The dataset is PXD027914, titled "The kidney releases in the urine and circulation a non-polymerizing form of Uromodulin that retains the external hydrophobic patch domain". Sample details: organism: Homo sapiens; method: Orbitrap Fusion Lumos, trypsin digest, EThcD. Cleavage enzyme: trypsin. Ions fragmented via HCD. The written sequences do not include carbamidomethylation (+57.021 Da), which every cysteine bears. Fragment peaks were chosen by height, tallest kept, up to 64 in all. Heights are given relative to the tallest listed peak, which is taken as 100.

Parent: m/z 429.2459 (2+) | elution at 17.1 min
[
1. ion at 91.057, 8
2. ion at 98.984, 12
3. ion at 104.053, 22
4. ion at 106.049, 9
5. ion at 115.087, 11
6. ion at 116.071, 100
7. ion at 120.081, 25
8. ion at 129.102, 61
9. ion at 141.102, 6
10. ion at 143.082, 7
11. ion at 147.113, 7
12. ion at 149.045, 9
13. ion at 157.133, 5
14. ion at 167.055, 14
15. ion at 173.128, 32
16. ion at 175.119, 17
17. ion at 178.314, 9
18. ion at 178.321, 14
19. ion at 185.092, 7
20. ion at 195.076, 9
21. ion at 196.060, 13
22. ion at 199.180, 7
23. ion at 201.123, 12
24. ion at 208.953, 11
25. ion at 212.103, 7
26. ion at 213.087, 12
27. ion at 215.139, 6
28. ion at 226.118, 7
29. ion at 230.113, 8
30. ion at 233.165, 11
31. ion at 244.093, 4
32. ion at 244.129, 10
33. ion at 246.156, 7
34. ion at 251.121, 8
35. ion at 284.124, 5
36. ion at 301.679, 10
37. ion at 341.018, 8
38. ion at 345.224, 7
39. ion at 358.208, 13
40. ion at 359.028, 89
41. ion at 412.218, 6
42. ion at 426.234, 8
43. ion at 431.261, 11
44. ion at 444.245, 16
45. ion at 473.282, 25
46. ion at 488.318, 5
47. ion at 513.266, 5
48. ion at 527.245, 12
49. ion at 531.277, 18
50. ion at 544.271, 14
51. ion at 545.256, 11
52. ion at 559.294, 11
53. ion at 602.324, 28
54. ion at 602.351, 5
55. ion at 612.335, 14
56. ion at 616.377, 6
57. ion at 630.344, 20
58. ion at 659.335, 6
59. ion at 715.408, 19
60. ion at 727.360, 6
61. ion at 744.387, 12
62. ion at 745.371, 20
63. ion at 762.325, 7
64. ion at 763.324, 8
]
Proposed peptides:
- AALEQVAR (confidence 99%)
Elemental formula: C36H64N12O12
Matched intensity: 17%
Backbone bonds with an ion: 6 of 7
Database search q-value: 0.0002
Order not shown by the fragments: none
Marked peaks: 115.087: a2; 143.082: b2; 175.119: y1; 246.156: y2; 345.224: y3; 358.208: y6^2+; 473.282: y4; 513.266: b5; 602.324: y5; 612.335: b6; 715.408: y6
Further peaks fit a co-eluting peptide: SLKDSVNP [z=2] - 116.071: y1; 201.123: b2; 230.113: y2; 444.245: b4; 531.277: b5; 630.344: b6; 659.335: y6; 744.387: b7